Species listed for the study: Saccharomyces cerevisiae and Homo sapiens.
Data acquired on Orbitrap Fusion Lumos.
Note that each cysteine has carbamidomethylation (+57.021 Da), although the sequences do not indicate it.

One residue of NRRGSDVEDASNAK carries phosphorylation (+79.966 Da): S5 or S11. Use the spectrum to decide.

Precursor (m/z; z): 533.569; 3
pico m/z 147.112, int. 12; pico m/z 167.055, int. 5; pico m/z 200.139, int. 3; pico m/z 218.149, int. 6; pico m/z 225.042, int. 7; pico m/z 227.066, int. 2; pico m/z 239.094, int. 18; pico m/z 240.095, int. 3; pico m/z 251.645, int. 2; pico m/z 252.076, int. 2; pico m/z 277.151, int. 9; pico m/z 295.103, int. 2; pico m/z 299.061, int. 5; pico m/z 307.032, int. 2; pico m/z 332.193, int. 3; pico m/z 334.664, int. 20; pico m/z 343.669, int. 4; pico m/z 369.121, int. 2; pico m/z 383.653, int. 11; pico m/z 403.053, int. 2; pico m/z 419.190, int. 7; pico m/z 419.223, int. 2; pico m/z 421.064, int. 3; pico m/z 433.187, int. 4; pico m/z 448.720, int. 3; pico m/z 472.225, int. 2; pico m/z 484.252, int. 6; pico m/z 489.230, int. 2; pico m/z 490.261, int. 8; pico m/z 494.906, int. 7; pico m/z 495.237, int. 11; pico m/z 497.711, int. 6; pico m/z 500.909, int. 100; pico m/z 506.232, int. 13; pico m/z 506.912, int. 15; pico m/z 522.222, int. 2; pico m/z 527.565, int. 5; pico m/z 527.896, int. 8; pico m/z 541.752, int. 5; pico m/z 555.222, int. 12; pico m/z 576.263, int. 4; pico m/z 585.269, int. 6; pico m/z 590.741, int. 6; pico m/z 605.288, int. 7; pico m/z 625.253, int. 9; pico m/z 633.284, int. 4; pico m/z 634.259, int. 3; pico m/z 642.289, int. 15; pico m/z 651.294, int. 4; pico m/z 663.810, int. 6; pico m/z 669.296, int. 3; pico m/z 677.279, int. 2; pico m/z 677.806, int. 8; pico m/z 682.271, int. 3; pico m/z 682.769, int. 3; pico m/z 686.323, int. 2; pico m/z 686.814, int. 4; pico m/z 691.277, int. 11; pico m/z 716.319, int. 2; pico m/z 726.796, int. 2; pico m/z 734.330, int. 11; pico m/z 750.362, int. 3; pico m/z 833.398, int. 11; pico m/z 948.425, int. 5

It is S5, and not S11, that fits b6^2 at 383.653, b9^2 at 555.222 and y8 at 833.398. It is on S5, making the peptide NRRGS[Phospho]DVEDASNAK.

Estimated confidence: 99%
Assignments:
* 147.112 = y1
* 200.139 = y2-H2O
* 218.149 = y2
* 277.151 = b5-H3PO4^2
* 332.193 = y3
* 334.664 = b6-H3PO4^2
* 383.653 = b6^2
* 419.223 = y4
* 433.187 = b7^2
* 448.720 = b8-H3PO4^2
* 490.261 = y5
* 497.711 = b8^2
* 500.909 = prec-H3PO4^3
* 506.232 = b9-H3PO4^2
* 527.565 = prec-H2O^3
* 527.896 = prec-NH3^3
* 541.752 = b10-H3PO4^2
* 555.222 = b9^2
* 585.269 = b11-H3PO4^2
* 590.741 = b10^2
* 605.288 = y6
* 625.253 = b11-H2O^2
* 634.259 = b11^2
* 642.289 = b12-H3PO4^2
* 677.806 = b13-H3PO4^2
* 682.271 = b12-H2O^2
* 682.769 = b12-NH3^2
* 691.277 = b12^2
* 716.319 = y7-H2O
* 726.796 = b13^2
* 734.330 = y7
* 833.398 = y8
* 948.425 = y9